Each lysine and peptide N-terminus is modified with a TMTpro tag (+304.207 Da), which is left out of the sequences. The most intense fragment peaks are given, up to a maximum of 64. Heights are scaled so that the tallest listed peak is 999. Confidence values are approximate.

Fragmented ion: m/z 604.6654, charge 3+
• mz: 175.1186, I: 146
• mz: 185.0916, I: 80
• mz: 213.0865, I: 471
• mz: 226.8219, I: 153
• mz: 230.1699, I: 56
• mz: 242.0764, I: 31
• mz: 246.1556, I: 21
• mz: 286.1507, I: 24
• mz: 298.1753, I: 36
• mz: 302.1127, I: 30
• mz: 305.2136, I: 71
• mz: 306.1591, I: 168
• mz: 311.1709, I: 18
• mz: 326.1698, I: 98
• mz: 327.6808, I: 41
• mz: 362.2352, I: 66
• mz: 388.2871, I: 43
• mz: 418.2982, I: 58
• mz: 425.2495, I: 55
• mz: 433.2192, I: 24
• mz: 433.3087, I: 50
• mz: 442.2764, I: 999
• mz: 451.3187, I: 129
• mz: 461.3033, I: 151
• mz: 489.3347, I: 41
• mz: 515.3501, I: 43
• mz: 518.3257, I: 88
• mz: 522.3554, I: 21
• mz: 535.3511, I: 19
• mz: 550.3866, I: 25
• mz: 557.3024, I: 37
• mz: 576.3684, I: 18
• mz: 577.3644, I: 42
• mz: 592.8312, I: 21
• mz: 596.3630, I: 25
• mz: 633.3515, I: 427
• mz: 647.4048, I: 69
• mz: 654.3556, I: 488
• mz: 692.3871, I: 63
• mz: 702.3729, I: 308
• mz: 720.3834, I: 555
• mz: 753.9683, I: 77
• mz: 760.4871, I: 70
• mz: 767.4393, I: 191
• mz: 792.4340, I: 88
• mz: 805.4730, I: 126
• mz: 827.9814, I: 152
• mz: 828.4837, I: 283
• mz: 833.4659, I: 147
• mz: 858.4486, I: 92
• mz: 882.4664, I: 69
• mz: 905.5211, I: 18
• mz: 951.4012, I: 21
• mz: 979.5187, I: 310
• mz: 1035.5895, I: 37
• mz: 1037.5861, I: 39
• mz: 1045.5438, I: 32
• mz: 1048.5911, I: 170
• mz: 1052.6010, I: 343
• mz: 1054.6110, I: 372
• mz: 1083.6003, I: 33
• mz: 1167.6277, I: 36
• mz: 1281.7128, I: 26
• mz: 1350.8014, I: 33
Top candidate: GVGN[Deamidated]SIPDIPDPVAR, secure, 99%
PTMs: deamidation on N4
Calculated monoisotopic mass: 1810.9750 Da
Matched intensity: 64%
Precursor neutral mass: 1810.974 Da
Order taken from the database: P12-V13
Fragment ions:
ion	m/z
y1	175.1186
y2	246.1556
y4	442.2764
y5	557.3024
y6	654.3556
y6²⁺	327.6808
y7	767.4393
y8	882.4664
y9	979.5187
b1	362.2352
b2	461.3033
b3	518.3257
b4	633.3515
b5	720.3834
b6	833.4659
b8	1045.5438
y4-NH3	425.2495
y8-NH3²⁺	433.2192
b5-H2O	702.3729
a2	433.3087
a5	692.3871
a6	805.4730
internal PD-CO	185.0916
internal PD	213.0865
internal SIP	298.1753
internal IPD	326.1698
intact tag	305.2136

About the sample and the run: The digestion used trypsin. Mass spectrometer: Orbitrap Fusion Lumos.